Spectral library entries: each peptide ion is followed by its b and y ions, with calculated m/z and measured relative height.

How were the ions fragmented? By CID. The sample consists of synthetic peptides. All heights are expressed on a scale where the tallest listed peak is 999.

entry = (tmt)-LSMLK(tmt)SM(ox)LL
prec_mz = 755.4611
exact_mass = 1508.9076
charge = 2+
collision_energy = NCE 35
| mass/charge | relative abundance | assignment |
| ---: | ---: | ---: |
| 343.254 | 333 | b1 |
| 392.221 | 11 | y3 |
| 430.286 | 193 | b2 |
| 475.301 | 21 | y6(2+) |
| 479.253 | 11 | y4 |
| 516.338 | 795 | b5(2+) |
| 540.822 | 11 | y7(2+) |
| 559.854 | 591 | b6(2+) |
| 561.327 | 247 | b3 |
| 584.338 | 11 | y8(2+) |
| 633.372 | 795 | b7(2+) |
| 674.411 | 279 | b4 |
| 689.914 | 999 | b8(2+) |
| 836.511 | 183 | y5 |
| 949.595 | 161 | y6 |
| 1031.669 | 107 | b5 |
| 1080.636 | 107 | y7 |
| 1118.701 | 43 | b6 |
| 1167.668 | 387 | y8 |
$$$$

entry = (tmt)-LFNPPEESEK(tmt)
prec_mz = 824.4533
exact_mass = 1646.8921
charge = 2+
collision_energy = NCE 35
| mass/charge | relative abundance | assignment |
| ---: | ---: | ---: |
| 343.254 | 160 | b1 |
| 376.276 | 100 | y1 |
| 490.323 | 240 | b2 |
| 505.318 | 30 | y2 |
| 522.774 | 90 | y7(2+) |
| 592.350 | 160 | y3 |
| 604.366 | 689 | b3 |
| 701.418 | 80 | b4 |
| 721.393 | 110 | y4 |
| 850.436 | 30 | y5 |
| 927.514 | 50 | b6 |
| 947.488 | 220 | y6 |
| 1044.541 | 999 | y7 |
| 1056.556 | 100 | b7 |
| 1143.588 | 20 | b8 |
| 1158.584 | 240 | y8 |
| 1272.631 | 80 | b9 |
| 1305.652 | 210 | y9 |
$$$$

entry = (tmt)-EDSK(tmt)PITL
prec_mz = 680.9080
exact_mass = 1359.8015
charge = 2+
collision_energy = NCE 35
| mass/charge | relative abundance | assignment |
| ---: | ---: | ---: |
| 233.150 | 20 | y2 |
| 359.213 | 100 | b1 |
| 443.286 | 60 | y4 |
| 444.292 | 30 | y6(2+) |
| 459.768 | 539 | b4(2+) |
| 474.240 | 879 | b2 |
| 501.805 | 30 | y7(2+) |
| 508.295 | 130 | b5(2+) |
| 561.272 | 70 | b3 |
| 564.837 | 999 | b6(2+) |
| 615.361 | 869 | b7(2+) |
| 800.544 | 60 | y5 |
| 887.576 | 719 | y6 |
| 918.530 | 160 | b4 |
| 1002.603 | 140 | y7 |
| 1128.667 | 10 | b6 |
$$$$

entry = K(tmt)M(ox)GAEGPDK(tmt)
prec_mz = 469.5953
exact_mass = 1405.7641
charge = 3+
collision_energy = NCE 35
| mass/charge | relative abundance | assignment |
| ---: | ---: | ---: |
| 246.155 | 20 | y2(2+) |
| 253.154 | 60 | b2(2+) |
| 281.665 | 300 | b3(2+) |
| 294.681 | 979 | y3(2+) |
| 317.183 | 370 | b4(2+) |
| 323.192 | 999 | y4(2+) |
| 376.276 | 170 | y1 |
| 381.704 | 460 | b5(2+) |
| 387.713 | 420 | y5(2+) |
| 410.215 | 899 | b6(2+) |
| 423.232 | 30 | y6(2+) |
| 451.743 | 290 | y7(2+) |
| 458.742 | 100 | b7(2+) |
| 491.303 | 170 | y2 |
| 505.301 | 100 | b2 |
| 516.255 | 100 | b8(2+) |
| 525.260 | 20 | y8(2+) |
| 562.322 | 70 | b3 |
| 588.355 | 809 | y3 |
| 633.359 | 230 | b4 |
| 645.377 | 390 | y4 |
| 762.402 | 350 | b5 |
| 774.419 | 190 | y5 |
| 819.423 | 310 | b6 |
$$$$

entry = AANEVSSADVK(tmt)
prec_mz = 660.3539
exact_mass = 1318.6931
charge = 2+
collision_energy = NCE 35
| mass/charge | relative abundance | assignment |
| ---: | ---: | ---: |
| 257.124 | 20 | b3 |
| 374.724 | 10 | y5(2+) |
| 376.276 | 869 | y1 |
| 386.167 | 120 | b4 |
| 418.240 | 10 | y6(2+) |
| 467.774 | 60 | y7(2+) |
| 475.344 | 519 | y2 |
| 485.235 | 450 | b5 |
| 532.295 | 30 | y8(2+) |
| 572.267 | 170 | b6 |
| 589.317 | 120 | y9(2+) |
| 590.371 | 709 | y3 |
| 624.835 | 100 | y10(2+) |
| 730.337 | 250 | b8 |
| 748.440 | 420 | y5 |
| 835.472 | 999 | y6 |
| 845.364 | 200 | b9 |
| 934.541 | 170 | y7 |
| 944.432 | 450 | b10 |
| 1063.583 | 20 | y8 |
$$$$